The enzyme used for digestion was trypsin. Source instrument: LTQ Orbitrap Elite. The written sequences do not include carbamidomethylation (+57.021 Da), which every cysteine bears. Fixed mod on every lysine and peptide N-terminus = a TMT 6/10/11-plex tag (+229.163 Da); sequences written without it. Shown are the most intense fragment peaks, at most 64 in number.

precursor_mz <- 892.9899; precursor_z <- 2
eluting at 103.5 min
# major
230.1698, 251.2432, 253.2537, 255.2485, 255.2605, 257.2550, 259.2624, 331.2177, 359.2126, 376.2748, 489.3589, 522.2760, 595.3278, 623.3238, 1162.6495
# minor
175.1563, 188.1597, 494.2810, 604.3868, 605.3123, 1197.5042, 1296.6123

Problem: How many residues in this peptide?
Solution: 12 residues long.

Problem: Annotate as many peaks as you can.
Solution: y(1) +K (376.2748) | y(2) +I (489.3589) | y(3) +D (604.3868) | y(9) (1162.6495) | b(1) +E (359.2126) | b(2) +Y (522.2760) | b(3) +T (623.3238) | b(10) (1296.6123) | b(3)-H2O (605.3123) | a(1) (331.2177) | a(2) (494.2810) | a(3) (595.3278) | intact tag (230.1698)

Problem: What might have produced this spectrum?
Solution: EYTPSSSSIDIK (99%)

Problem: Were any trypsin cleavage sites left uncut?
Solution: Zero missed sites.